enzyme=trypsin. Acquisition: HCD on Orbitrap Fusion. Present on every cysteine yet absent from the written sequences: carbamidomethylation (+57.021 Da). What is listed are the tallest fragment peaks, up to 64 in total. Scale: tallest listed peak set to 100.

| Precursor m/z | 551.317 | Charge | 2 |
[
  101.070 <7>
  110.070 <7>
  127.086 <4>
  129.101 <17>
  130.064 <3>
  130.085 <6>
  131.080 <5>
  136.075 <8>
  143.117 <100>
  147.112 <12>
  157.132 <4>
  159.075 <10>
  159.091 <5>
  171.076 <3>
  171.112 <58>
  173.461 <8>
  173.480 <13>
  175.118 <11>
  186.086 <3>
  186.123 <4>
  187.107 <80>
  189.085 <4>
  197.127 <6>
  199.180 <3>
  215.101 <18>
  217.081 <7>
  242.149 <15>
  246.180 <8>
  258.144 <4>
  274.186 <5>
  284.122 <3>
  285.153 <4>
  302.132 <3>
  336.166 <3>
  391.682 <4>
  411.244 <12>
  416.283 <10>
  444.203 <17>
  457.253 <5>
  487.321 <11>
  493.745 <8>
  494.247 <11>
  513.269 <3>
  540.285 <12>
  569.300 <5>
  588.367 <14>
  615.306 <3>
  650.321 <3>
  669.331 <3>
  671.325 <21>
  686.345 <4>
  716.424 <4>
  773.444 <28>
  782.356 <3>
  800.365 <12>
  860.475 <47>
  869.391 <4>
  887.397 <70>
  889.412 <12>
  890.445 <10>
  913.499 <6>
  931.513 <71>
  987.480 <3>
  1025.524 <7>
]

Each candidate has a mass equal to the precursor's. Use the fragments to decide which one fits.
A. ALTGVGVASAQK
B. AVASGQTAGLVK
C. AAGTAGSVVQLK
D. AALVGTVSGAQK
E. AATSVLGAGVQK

Candidate B: AVASGQTAGLVK. Count the b and y ions that match: 1 for A, 13 for B, 3 for C, 1 for D and 1 for E.

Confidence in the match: 0.99
Peaks accounted for: 101.070 -> Q immonium; 129.101 -> y1-H2O; 130.085 -> y1-NH3; 131.080 -> internal AS-CO; 143.117 -> a2; 147.112 -> y1; 159.075 -> internal AS; 171.112 -> b2; 186.086 -> internal GQ; 242.149 -> b3; 246.180 -> y2; 258.144 -> internal VAS; 416.283 -> y4; 457.253 -> y10-H2O²⁺; 487.321 -> y5; 588.367 -> y6; 615.306 -> b7; 686.345 -> b8; 716.424 -> y7; 773.444 -> y8; 860.475 -> y9; 913.499 -> y10-H2O; 931.513 -> y10
Another precursor seems to contribute: DVSEMEHVR, 2+, precursor 551.25. Ions: 175.118 -> y1; 215.101 -> b2; 274.186 -> y2; 302.132 -> b3; 411.244 -> y3; 540.285 -> y4; 671.325 -> y5; 800.365 -> y6; 887.397 -> y7